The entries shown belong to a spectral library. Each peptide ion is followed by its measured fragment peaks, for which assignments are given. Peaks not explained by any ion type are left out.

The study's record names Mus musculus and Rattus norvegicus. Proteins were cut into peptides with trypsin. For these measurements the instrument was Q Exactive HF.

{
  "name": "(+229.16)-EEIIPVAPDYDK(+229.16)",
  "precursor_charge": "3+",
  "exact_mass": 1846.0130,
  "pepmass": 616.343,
  "x": [136.0751, 169.1326, 185.0911, 197.1273, 213.0856, 230.1688, 268.1638, 331.2159, 359.2104, 376.2733, 424.7179, 433.7242, 460.2579, 469.2411, 488.2525, 491.1740, 491.2997, 573.3405, 601.3362, 654.3625, 686.4249, 714.4196, 751.3809, 769.3888, 811.4719, 848.4354, 866.4409, 882.5460, 910.5411, 937.4799, 981.5760],
  "intensity": [7, 23, 14, 18, 25, 42, 10, 11, 30, 34, 2, 28, 26, 8, 84, 2, 27, 17, 73, 40, 6, 100, 2, 31, 5, 2, 44, 4, 16, 7, 14],
  "assignment": ["Imm-Y", "int(PV-CO)", "int(PD-CO)", "int(PV)", "int(PD)", "intact tag", "int(PVA)", "a1", "b1", "y1", "y5-H2O++", "y5++", "a2", "y6++", "b2", "int(PDYD)", "y2", "a3", "b3", "y3", "a4", "b4", "y4-H2O", "y4", "b5", "y5-H2O", "y5", "a6", "b6", "y6", "b7"]
}
Conf.: secure